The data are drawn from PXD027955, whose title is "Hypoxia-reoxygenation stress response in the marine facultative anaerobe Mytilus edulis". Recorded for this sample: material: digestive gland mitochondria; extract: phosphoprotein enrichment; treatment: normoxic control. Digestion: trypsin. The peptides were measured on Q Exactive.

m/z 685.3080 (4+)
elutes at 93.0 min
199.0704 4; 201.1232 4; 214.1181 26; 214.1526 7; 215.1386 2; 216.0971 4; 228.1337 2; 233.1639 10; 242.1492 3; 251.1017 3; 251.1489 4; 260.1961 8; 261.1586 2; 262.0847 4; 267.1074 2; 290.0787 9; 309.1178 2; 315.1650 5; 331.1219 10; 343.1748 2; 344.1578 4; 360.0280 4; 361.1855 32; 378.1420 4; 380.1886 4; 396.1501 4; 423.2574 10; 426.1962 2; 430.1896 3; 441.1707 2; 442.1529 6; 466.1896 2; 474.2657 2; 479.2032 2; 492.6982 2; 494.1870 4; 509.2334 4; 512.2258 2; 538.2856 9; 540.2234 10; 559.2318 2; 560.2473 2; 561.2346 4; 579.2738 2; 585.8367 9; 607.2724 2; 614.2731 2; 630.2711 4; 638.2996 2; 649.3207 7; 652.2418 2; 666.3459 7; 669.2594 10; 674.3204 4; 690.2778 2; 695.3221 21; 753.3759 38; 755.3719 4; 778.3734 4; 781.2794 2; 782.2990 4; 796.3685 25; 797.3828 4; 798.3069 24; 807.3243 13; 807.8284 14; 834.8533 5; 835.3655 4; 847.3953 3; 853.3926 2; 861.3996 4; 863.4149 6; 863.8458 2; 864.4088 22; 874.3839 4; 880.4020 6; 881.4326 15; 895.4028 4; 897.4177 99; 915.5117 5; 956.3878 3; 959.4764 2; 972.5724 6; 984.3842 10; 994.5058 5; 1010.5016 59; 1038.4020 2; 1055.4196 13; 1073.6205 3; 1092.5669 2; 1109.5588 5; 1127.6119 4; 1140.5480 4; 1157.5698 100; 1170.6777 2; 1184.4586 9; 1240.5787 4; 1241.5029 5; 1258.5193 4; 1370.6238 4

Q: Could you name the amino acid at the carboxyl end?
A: Lysine [K].

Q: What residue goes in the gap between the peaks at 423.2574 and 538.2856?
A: The separation is 115.0282, consistent with aspartate (D) at residue mass 115.0269.

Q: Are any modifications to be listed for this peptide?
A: Yes, this peptide has carbamidomethylation on C1.

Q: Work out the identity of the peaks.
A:
260.1961: y2
423.2574: y3
538.2856: y4
666.3459: y5
753.3759: y6
881.4326: y7
994.5058: y8
1240.5787: y10
290.0787: b2
540.2234: b4
669.2594: b5
798.3069: b6
984.3842: b7
492.6982: b7²⁺
1055.4196: b8
1184.4586: b9
1241.5029: b10
807.3243: b13²⁺
649.3207: y5-NH3
863.4149: y7-H2O
864.4088: y7-NH3
863.8458: b14-H2O²⁺
262.0847: a2
512.2258: a4
956.3878: a7
315.1650: EGK internal
331.1219: SQD internal
344.1578: QSQ internal
378.1420: HEE-H2O internal
380.1886: EIH internal
396.1501: HEE internal
430.1896: GKED internal
494.1870: SQDY internal
509.2334: EIHE internal
807.8284: b13²⁺ isotope

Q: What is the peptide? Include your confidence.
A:
#1 C(cam)EIHEEWAEGKEDMLQSQDYLK: 99%
Probably mixed in: NVFITTGNWYR [z=2] - b2 214.1181, b3 361.1855, b4 474.2657, y4 638.2996, y5 695.3221, y6 796.3685, y7 897.4177, y8 1010.5016, y9 1157.5698